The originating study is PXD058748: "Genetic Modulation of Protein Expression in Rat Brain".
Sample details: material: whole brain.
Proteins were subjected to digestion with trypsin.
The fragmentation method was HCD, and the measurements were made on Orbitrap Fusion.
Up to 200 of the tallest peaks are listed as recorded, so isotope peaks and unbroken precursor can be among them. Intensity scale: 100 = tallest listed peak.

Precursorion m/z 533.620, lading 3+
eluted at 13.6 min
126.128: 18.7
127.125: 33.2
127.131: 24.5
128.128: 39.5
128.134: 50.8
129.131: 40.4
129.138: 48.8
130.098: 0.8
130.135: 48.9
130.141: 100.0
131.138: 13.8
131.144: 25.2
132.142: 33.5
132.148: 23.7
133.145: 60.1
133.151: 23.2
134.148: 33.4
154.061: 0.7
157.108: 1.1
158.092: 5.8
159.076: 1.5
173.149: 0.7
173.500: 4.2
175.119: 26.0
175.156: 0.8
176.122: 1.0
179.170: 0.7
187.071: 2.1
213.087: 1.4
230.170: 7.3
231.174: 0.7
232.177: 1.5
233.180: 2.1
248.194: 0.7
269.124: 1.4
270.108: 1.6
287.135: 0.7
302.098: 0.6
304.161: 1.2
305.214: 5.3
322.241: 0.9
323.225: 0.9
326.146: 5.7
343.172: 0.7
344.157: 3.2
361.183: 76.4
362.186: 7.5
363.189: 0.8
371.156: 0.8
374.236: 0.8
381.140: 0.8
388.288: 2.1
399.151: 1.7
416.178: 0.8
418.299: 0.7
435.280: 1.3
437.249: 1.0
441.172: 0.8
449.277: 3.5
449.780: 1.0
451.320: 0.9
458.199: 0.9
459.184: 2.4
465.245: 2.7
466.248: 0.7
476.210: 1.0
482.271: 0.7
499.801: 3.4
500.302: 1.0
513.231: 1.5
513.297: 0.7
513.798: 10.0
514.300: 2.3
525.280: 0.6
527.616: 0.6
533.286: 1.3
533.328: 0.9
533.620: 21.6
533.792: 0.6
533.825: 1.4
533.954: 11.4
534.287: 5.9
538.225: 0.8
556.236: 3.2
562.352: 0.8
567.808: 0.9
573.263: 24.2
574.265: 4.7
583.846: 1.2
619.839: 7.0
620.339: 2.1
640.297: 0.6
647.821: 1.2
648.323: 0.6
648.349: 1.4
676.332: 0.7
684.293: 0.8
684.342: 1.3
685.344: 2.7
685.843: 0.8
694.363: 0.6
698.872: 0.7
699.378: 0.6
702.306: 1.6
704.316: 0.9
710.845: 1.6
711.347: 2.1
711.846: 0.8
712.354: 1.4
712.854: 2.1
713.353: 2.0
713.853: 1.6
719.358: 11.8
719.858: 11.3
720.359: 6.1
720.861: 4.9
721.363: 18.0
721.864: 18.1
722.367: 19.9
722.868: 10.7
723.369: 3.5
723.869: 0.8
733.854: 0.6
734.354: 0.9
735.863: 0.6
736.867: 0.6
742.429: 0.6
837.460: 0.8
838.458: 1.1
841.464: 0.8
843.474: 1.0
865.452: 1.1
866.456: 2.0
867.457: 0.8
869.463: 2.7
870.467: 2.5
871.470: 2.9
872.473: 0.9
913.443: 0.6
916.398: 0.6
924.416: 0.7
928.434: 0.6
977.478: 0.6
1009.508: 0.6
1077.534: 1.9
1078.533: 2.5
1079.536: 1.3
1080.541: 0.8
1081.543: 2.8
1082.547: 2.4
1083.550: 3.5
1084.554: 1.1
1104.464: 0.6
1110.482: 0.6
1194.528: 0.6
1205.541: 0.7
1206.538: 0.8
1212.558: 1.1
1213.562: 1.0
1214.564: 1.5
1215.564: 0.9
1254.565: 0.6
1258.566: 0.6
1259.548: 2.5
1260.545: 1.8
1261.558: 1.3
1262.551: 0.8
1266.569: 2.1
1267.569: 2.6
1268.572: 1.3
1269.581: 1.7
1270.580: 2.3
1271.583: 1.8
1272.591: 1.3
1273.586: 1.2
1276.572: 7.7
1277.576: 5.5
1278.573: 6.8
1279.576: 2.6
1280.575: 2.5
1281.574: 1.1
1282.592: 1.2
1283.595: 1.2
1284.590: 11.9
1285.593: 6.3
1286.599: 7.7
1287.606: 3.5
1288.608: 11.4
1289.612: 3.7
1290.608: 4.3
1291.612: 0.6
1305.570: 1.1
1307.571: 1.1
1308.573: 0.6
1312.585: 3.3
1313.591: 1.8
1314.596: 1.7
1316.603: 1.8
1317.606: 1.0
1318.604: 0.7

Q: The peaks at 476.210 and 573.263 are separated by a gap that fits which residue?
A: It works out to 97.053, which fits proline (P) (residue mass 97.053).

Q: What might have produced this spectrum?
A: [+304.2071]-C[+57.0215]K[+304.2071]EPDGER, 99%

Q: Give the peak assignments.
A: 126.128 = reporter ion, 127.125 = reporter ion, 127.131 = reporter ion, 128.128 = reporter ion, 128.134 = reporter ion, 129.131 = reporter ion, 129.138 = reporter ion, 130.135 = reporter ion, 130.141 = reporter ion, 131.138 = reporter ion, 131.144 = reporter ion, 132.142 = reporter ion, 132.148 = reporter ion, 133.145 = reporter ion, 133.151 = reporter ion, 134.148 = reporter ion, 157.108 = y1-H2O, 158.092 = y1-NH3, 159.076 = int GE-CO, 175.119 = y1, 176.122 = y1 iso1, 187.071 = int GE, 213.087 = int PD, 270.108 = int PDG, 287.135 = y5++, 302.098 = int DGE, 304.161 = y2, 305.214 = cleaved tag, 343.172 = y3-H2O, 344.157 = y3-NH3, 361.183 = y3, 362.186 = y3 iso1, 363.189 = y3 iso2, 399.151 = int EPDG, 437.249 = a1, 449.277 = b2++, 449.780 = b2++ iso1, 458.199 = y4-H2O, 459.184 = y4-NH3, 465.245 = b1, 466.248 = b1 iso1, 476.210 = y4, 513.798 = b3++, 514.300 = b3++ iso1, 527.616 = precursor-H2O+++, 533.620 = precursor+++, 533.954 = precursor+++ iso1, 534.287 = precursor+++ iso2, 556.236 = y5-NH3, 562.352 = int K[+304.2071]E, 567.808 = y7++, 573.263 = y5, 574.265 = y5 iso1, 619.839 = b5++, 620.339 = b5++ iso1, 648.349 = b6++, 684.293 = y6-H2O, 702.306 = y6

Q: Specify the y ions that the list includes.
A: y1, y2, y3, y4, y5, y6 and y7.